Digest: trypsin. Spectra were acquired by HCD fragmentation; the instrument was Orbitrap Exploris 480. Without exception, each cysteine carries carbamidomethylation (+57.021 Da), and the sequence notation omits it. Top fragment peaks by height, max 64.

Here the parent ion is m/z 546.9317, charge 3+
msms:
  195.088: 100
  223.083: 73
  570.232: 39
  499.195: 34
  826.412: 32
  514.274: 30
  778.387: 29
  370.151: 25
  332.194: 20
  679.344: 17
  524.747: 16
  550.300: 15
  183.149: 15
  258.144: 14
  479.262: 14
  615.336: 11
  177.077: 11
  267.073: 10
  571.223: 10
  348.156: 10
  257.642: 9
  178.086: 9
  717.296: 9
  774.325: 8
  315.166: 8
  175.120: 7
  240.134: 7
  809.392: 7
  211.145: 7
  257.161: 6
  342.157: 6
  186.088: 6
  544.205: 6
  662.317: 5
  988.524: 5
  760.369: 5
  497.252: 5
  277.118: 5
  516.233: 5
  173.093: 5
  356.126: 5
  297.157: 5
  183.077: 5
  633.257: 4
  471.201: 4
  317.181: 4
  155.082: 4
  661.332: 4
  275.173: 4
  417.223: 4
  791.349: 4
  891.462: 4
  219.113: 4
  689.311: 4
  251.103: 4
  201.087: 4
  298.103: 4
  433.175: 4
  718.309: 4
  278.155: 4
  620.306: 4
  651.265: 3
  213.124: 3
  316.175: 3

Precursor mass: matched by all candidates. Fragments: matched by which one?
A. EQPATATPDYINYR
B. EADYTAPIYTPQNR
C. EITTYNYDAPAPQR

B fits best.

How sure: 99%
Peaks accounted for:
* 173.09 = a(2)
* 175.12 = y(1)
* 183.08 = b(2)-H2O
* 201.09 = b(2)
* 257.64 = y(4)^2
* 298.10 = b(3)-H2O
* 417.22 = y(3)
* 497.25 = y(4)-NH3
* 514.27 = y(4)
* 633.26 = b(6)-H2O
* 651.27 = b(6)
* 778.39 = y(6)
* 988.52 = y(8)